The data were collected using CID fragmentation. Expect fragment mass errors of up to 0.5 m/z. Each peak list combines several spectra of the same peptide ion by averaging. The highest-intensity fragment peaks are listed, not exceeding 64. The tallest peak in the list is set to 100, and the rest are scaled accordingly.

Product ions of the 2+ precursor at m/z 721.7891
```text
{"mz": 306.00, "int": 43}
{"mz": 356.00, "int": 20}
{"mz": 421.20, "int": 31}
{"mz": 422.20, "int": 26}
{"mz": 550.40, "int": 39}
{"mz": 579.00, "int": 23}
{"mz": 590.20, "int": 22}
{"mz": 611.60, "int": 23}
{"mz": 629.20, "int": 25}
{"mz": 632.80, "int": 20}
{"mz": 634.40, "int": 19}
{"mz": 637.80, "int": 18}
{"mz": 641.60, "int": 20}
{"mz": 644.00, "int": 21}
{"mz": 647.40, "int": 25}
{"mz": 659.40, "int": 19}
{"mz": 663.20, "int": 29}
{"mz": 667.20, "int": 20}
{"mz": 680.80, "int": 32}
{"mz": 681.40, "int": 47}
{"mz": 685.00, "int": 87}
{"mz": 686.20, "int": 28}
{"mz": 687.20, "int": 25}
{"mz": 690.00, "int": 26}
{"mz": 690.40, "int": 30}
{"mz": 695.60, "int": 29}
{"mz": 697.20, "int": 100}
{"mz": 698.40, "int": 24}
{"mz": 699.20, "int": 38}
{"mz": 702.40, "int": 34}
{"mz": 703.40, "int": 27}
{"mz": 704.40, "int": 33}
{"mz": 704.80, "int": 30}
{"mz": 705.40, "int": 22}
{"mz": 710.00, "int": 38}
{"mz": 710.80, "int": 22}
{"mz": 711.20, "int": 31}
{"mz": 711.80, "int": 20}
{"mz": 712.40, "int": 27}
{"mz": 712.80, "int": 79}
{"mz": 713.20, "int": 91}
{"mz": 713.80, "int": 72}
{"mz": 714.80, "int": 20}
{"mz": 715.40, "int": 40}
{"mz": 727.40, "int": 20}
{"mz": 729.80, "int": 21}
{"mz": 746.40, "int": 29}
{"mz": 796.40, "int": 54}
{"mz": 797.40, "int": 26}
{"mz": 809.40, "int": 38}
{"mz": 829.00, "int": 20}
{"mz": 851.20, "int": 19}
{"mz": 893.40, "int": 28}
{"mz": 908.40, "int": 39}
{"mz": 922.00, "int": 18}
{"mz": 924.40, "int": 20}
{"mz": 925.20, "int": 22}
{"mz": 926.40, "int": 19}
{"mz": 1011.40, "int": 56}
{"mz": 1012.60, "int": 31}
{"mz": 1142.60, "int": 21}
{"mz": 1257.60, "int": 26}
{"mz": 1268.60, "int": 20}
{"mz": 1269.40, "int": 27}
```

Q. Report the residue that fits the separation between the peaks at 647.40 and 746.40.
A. A gap of 99.00 fits valine (V), residue mass 99.07.

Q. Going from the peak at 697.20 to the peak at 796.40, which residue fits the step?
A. Here the gap is 99.20, a match for valine (V) with its residue mass of 99.07.

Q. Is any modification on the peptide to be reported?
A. Modified: yes (oxidation on M8).

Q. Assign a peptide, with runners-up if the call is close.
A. GQDMSQVM(+15.99)EDMR - secure, 99%

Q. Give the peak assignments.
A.
- 697.20: y5
- 713.20: precursor-H2O^2+
- 1011.40: y8
- 796.40: y6
- 306.00: y2
- 550.40: y4
- 421.20: y3
- 1012.60: y8 iso1
- 746.40: b7
- 893.40: b8
- 797.40: y6 iso1
- 1257.60: y10
- 629.20: b6-H2O or y10^2+
- 647.40: b6
- 1142.60: y9
- 1268.60: b11
- 924.40: y7

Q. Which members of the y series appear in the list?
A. y2, y3, y4, y5, y6, y7, y8, y9 and y10.

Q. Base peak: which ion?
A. What appears at m/z 697.20 is y5, namely the last 5 residues (MEDMR), charge 1+.